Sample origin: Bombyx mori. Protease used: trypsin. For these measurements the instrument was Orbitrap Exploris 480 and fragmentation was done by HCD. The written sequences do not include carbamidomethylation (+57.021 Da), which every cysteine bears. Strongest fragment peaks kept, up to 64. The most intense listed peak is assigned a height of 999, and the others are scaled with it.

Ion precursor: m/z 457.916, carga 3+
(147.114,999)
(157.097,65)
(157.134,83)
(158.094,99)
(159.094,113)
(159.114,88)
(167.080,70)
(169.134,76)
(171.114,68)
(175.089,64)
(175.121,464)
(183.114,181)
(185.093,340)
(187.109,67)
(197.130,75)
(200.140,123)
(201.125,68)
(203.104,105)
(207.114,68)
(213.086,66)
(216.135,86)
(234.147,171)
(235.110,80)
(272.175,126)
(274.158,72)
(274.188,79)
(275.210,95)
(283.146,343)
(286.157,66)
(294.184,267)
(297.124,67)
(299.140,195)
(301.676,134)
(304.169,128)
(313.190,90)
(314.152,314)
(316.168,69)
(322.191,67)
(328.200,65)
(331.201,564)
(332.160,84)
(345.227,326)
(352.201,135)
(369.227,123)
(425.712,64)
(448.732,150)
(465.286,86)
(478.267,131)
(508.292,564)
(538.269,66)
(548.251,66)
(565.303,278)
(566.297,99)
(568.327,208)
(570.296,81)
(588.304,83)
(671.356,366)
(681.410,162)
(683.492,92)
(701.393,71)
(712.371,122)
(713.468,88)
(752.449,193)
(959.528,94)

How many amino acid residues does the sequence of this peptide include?
The peptide has 12 residues.

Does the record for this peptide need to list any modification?
No modifications to list.

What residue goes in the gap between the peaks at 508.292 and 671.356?
The peaks are 163.064 apart, matching tyrosine (Y) with residue mass 163.063.

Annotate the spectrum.
y(1) +R 175.121; y(2) +V 274.188; y(3) +A 345.227; y(4) +Y 508.292; y(5) +Y 671.356; b(2) +SK 216.135; b(6) 588.304; b(7) +L 701.393; y(1)-NH3 158.094; y(3)-NH3 328.200; b(6)-H2O 570.296

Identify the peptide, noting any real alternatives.
SKDVGTLYYAVR
Estimated confidence: 99%
Next best: nothing close